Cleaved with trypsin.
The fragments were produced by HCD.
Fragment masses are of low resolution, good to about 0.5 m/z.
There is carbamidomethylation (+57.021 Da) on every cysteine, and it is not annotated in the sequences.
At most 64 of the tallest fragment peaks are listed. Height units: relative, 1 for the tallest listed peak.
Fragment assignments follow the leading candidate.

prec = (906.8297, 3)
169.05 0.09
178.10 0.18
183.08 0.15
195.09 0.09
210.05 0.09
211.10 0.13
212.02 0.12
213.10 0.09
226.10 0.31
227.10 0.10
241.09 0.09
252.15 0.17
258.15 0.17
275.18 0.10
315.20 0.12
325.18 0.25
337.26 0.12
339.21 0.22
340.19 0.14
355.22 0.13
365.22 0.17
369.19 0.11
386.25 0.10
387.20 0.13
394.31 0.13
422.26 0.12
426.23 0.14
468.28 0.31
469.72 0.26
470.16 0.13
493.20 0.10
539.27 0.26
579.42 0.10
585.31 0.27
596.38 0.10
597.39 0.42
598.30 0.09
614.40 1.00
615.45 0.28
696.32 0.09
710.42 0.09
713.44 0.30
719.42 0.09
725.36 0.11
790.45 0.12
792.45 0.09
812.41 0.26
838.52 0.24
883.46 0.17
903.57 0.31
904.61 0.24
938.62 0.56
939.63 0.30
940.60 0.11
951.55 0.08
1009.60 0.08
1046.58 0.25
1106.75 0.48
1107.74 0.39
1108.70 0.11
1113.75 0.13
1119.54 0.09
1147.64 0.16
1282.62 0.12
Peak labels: b3 (252.15) | y2-NH3 (258.15) | y2 (275.18) | a4 (337.26) | b4 (365.22) | y3-H2O (386.25) | y3-NH3 (387.20) | y5-H2O (596.38) | y5-NH3 (597.39) | y5-NH3 13C (598.30) | y5 (614.40) | y5 13C (615.45) | y6 (713.44) | b7 (719.42) | b8 (790.45) | b9 (903.57) | y8 (938.62) | y9 (1009.60) | y10 (1106.75) | y10 13C (1107.74) | b11 (1113.75) | y23^2 (1282.62)
Possible identities:
* GPPLPQEAIPLQEELPAPQVPIEQK 99%
Mods: none
Elemental formula: C124H200N30O38
Precursor mass error: +1.2 ppm
Backbone bonds with an ion: 13 of 24
Peptide ends: one end was not made by the enzyme
Residues whose order the peaks leave open: G1-P2, P5-E7, P10-L11, Q12-L15, P18-Q19, P21-E23, Q24-K25